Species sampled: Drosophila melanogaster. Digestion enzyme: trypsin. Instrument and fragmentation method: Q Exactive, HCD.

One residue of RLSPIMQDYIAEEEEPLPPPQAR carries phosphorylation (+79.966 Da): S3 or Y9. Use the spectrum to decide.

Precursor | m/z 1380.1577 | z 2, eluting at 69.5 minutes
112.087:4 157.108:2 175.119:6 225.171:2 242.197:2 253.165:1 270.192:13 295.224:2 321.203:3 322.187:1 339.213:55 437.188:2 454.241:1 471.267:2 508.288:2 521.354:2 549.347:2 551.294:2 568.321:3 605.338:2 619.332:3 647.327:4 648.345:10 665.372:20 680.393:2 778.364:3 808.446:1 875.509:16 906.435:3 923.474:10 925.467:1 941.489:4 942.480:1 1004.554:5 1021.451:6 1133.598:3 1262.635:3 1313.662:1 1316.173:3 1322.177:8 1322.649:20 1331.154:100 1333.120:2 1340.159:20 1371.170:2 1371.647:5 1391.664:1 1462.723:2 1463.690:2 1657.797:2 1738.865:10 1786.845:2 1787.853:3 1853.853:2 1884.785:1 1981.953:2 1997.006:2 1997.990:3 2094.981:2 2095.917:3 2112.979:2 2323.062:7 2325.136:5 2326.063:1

ion(s): b5 at 647.327, b8 at 1021.451 and y15 at 1738.865 | fits: S3 | does not fit: Y9. With the modification at S3, the peptide reads RLS(ph)PIMQDYIAEEEEPLPPPQAR.

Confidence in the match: 0.99
Identified fragments: 112.087 = imm R-NH3, 157.108 = y1-H2O, 175.119 = y1, 242.197 = a2, 253.165 = b2-NH3, 270.192 = b2, 339.213 = b3-H3PO4, 437.188 = b3, 454.241 = y4-NH3, 471.267 = y4, 549.347 = b5-H3PO4, 551.294 = y5-NH3, 568.321 = y5, 619.332 = a5, 647.327 = b5, 648.345 = y6-NH3, 665.372 = y6, 680.393 = b6-H3PO4, 778.364 = b6, 808.446 = b7-H3PO4, 875.509 = y8, 906.435 = b7, 923.474 = b8-H3PO4, 1004.554 = y9, 1021.451 = b8, 1133.598 = y10, 1262.635 = y11, 1331.154 = precursor-H3PO4++, 1371.170 = precursor-H2O++, 1371.647 = precursor-NH3++, 1391.664 = y12, 1462.723 = y13, 1657.797 = b14-H3PO4, 1738.865 = y15, 1786.845 = b15-H3PO4, 1787.853 = b15-H3PO4 isotope, 1884.785 = b15, 1981.953 = y17, 2112.979 = y18